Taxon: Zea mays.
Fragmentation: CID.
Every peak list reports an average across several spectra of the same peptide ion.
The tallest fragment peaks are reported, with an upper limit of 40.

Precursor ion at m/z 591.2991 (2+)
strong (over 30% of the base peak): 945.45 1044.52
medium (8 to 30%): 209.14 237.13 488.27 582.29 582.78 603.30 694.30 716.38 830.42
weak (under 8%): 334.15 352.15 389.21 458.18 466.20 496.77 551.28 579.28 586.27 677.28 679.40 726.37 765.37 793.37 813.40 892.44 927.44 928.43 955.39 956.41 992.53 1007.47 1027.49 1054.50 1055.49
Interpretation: HVDNLDVVDR (0.99)
Chemical formula: C49H80N16O18 | Calculated monoisotopic mass: 1180.5836 Da | Backbone bonds with an ion: 9 of 9 | Stretches of unproven order: none
Peaks accounted for:
389.21: y(3)+
488.27: y(4)+
603.30: y(5)+
716.38: y(6)+
830.42: y(7)+
945.45: y(8)+
1044.52: y(9)+
237.13: b(2)+
352.15: b(3)+
466.20: b(4)+
579.28: b(5)+
694.30: b(6)+
793.37: b(7)+
892.44: b(8)+
1007.47: b(9)+
586.27: y(5)-NH3+
813.40: y(7)-NH3+
927.44: y(8)-H2O+
928.43: y(8)-NH3+
1027.49: y(9)-NH3+
334.15: b(3)-H2O+
677.28: b(6)-NH3+
209.14: a(2)+
551.28: a(5)+
765.37: a(7)+
582.29: parent-H2O++
582.78: parent-NH3++
458.18: int. DNLD